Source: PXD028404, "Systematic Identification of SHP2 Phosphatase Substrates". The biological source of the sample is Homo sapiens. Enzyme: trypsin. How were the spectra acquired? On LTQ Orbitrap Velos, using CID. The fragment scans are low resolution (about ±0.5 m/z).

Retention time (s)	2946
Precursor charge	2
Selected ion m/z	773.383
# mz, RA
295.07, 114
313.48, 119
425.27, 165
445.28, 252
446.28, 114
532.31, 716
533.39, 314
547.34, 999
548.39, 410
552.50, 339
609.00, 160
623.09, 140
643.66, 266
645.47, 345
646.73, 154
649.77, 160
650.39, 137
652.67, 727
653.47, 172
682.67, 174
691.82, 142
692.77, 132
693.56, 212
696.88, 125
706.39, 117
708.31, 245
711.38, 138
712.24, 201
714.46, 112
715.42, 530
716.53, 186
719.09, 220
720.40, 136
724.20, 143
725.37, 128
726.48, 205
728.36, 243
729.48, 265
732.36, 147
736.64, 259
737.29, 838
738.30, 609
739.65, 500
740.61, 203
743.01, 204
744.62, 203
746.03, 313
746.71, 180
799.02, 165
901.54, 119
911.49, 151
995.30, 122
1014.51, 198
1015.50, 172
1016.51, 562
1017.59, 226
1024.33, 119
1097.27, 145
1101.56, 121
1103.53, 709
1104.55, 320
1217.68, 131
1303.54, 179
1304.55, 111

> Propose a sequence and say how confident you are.
- LESLSY(ph)QLSGLQK (98%)

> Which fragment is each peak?
b4-H2O = 425.27; y4 = 445.28; y5 = 532.31; y5 13C = 533.39; y9++ = 552.50; y10++ = 609.00; y6 = 645.47; y11++ = 652.67; b8 = 1014.51; y8 = 1016.51; y8 13C = 1017.59; b9 = 1101.56; y9 = 1103.53; y9 13C = 1104.55; y11 = 1303.54; y11 13C = 1304.55

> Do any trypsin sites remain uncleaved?
No site was missed.

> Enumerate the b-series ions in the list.
b8 and b9.